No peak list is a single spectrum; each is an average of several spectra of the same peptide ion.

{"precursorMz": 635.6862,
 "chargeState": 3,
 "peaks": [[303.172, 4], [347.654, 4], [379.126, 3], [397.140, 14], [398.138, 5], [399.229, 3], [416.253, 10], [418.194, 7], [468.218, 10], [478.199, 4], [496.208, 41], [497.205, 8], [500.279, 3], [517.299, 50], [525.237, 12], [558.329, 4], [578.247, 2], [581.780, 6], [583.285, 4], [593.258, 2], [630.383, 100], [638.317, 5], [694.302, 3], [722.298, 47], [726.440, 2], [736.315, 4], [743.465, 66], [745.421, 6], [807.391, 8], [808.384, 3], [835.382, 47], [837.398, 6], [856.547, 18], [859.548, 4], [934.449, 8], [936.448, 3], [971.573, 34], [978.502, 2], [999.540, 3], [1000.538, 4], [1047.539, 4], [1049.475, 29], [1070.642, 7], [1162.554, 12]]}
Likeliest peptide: GSHDVPEIVDLIITLQR
ID confidence: near certain
Alternative assignments: none
Elemental formula: C84H141N23O27 | Intensity explained: 92% | Bonds covered: 12 of 16
Annotated peaks:
y2	303.172
b4-H2O	379.126
b4	397.140
b4 iso1	398.138
y3-NH3	399.229
y3	416.253
b8++	418.194
a5	468.218
b5-H2O	478.199
b5	496.208
b5 iso1	497.205
y4-NH3	500.279
y4	517.299
b10++	525.237
b11++	581.780
b6	593.258
y5	630.383
b12++	638.317
a7	694.302
b7	722.298
y6-NH3	726.440
y6	743.465
a8	807.391
a8 iso1	808.384
b8	835.382
y7	856.547
b9	934.449
y8	971.573
b10	1049.475
y9	1070.642
b11	1162.554

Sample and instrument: The sample is from Zea mays. For these spectra the fragmentation method was CID.